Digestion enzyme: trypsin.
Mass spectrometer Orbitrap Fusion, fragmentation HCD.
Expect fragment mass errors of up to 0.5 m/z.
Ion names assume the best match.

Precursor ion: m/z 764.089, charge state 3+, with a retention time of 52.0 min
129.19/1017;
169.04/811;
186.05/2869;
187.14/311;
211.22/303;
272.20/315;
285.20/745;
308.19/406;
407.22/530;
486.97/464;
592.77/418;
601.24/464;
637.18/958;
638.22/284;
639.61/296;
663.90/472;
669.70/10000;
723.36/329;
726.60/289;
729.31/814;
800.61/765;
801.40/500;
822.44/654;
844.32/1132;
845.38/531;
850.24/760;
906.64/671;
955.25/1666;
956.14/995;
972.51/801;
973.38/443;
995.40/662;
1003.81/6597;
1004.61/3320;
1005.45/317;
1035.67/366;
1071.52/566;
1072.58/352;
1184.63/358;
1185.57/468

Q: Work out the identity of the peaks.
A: y2 +PR (272.20) | y6 (601.24) | y7 +Q (729.31) | y8 +D (844.32) | y9 +K (972.51) | y9++ (486.97) | y10 +V (1071.52) | y11 +L (1184.63) | y11++ (592.77) | y15++ (800.61) | y17++ +LV (906.64) | y18++ +P (955.25) | y18+++ (637.18) | y19++ +P (1003.81) | y19+++ (669.70) | b2 +GQ (186.05) | b3 +V (285.20) | b2-NH3 (169.04) | y9 M+1 (973.38) | y10 M+1 (1072.58)

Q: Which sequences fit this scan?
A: GQVPPLVTTNVLVKDQGNASPR
Match probability: 99%
Next best: none